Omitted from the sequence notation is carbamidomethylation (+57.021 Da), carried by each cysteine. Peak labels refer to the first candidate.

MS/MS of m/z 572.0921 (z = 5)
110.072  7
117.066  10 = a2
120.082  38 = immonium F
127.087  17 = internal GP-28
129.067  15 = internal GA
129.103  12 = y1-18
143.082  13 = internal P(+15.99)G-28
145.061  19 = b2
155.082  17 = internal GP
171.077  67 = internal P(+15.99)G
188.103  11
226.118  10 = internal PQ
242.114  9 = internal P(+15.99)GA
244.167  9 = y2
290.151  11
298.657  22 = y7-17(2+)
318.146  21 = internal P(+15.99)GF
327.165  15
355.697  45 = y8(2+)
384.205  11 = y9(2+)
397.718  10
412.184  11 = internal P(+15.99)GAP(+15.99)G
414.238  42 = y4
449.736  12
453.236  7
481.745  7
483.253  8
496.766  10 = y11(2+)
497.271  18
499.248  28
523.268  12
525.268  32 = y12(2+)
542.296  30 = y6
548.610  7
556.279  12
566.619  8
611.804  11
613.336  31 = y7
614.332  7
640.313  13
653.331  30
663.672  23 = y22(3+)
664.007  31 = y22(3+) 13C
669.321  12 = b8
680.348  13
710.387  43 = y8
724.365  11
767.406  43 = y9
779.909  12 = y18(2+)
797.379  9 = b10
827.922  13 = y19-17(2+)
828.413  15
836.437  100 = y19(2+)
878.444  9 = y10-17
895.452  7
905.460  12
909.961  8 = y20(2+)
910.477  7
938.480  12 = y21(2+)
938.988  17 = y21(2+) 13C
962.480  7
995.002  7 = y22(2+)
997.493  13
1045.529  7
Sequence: GSP(+15.99)GAP(+15.99)GIAGAP(+15.99)GFP(+15.99)GARGPAGPQGPAGAP(+15.99)GPK, 0.45
Measured neutral mass: 2855.424 Da

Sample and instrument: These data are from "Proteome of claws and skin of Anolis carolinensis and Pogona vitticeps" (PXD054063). Organisms in this study: Anolis carolinensis and Pogona vitticeps. The sample: material: back skin. Proteolysis was carried out with trypsin. Acquisition details: instrument Orbitrap Exploris 480, fragmentation HCD.